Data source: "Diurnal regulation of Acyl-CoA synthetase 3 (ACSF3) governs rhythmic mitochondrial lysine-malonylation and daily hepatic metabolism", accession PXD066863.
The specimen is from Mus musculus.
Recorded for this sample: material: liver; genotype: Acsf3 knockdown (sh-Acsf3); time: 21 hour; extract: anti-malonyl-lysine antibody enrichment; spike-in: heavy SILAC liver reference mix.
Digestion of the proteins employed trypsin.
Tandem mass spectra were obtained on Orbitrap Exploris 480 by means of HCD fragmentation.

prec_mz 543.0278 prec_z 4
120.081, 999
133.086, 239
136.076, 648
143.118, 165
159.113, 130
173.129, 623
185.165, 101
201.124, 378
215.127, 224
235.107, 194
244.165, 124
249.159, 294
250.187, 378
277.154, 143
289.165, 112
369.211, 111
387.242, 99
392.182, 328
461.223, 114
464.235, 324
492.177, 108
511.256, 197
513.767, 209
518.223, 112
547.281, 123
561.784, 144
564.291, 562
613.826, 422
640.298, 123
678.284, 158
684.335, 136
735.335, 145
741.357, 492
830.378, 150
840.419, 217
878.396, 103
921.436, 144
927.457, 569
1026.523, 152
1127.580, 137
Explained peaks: 120.081 is imm. F, 136.076 is imm. Y, 173.129 is internal-VT-CO, 927.457 is y8, 564.291 is y10++, 741.357 is y6, 613.826 is y11++, 250.187 is y2, 201.124 is internal-VT, 392.182 is b3, 464.235 is y8++, 249.159 is a2, 840.419 is y7, 513.767 is y9++, 235.107 is internal-FS, 1026.523 is y9, 830.378 is b7, 277.154 is b2, 1127.580 is y10, 684.335 is y5, 547.281 is y4, 492.177 is internal-GHC[Carbamidomethyl]H, 387.242 is y3
Peptide candidates:
  YLDFFSGIVTVSVGHC[Carbamidomethyl]HPK[Label:13C(6)] - 99%
Elemental formula: C94[13C]6H147N25O27S | Monoisotopic mass: 2168.0820 Da | Matched intensity: 76% | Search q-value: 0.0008 | Source protein: Alanine--glyoxylate aminotransferase 2, mitochondrial (Agxt2, Q3UEG6) | Species: Mus musculus | Precursor neutral mass: 2168.082 Da | Residues the ladder does not order: Y1-L2, F4-G7, P18-K19